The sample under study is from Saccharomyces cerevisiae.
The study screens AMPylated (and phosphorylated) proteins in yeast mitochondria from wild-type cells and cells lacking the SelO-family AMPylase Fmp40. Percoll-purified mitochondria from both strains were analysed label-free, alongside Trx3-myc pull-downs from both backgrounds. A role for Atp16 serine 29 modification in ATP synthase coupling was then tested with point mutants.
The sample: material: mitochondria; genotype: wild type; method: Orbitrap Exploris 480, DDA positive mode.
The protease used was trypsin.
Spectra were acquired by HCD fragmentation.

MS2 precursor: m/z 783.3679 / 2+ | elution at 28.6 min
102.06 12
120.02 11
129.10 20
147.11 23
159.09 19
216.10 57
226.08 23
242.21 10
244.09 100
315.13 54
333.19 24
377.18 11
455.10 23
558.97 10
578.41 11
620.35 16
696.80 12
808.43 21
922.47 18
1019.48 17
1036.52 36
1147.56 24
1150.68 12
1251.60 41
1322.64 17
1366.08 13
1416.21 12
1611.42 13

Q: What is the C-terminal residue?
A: Lysine [K].

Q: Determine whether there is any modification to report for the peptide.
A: No modification to report.

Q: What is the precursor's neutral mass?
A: Taking the proton mass 1.00728 off the m/z and then multiplying by 2 gives 1564.721 Da.

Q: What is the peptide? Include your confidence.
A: NEASQNNSTSSLWK (99%)

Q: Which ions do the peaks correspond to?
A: 244.09: b2+, 216.10: a2+, 315.13: b3+, 1251.60: y11+, 1036.52: y9+, 1147.56: y10-NH3+, 333.19: y2+, 226.08: b2-H2O+, 147.11: y1+, 808.43: y7+, 129.10: y1-H2O+, 159.09: imm. W, 922.47: y8+, 1019.48: y9-NH3+, 1322.64: y12+, 620.35: y5+, 102.06: imm. E

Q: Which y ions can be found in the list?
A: y1, y2, y5, y7, y8, y9, y11 and y12.